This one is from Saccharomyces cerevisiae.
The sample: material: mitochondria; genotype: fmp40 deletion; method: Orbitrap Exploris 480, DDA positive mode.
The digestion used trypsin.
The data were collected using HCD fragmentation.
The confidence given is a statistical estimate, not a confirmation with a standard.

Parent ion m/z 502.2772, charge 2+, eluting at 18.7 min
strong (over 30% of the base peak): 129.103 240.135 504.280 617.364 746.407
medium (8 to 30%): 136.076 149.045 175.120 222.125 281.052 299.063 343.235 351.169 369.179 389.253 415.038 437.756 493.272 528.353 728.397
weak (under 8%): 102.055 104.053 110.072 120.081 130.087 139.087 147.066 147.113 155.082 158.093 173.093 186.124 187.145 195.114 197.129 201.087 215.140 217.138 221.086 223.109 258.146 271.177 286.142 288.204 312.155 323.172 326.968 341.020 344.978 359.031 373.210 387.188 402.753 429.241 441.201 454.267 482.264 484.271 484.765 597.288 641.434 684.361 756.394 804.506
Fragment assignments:
- a1, 102.055
- y1-17, 158.093
- y1, 175.120
- int(TI-28), 187.145
- int(TI-18), 197.129
- int(TI), 215.140
- b2-18, 240.135
- b2, 258.146
- y2-17, 271.177
- y2, 288.204
- b3-18, 369.179
- b3, 387.188
- y3, 389.253
- y7-17^2+, 429.241
- y7^2+, 437.756
- b4-18, 482.264
- precursor-18^2+, 493.272
- y4, 504.280
- b5-18, 597.288
- y5, 617.364
- y6-18, 728.397
- y6, 746.407
Proposed peptide: EKELDTIR (near certain, 99%)
Formula: C42H74N12O16
Theoretical neutral mass: 1002.5346 Da
Matched intensity: 55%
Bond coverage: 7 of 7
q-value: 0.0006
Observed mass: 1002.540 Da
Cleavage: one end was not made by the enzyme
Stretches of unproven order: none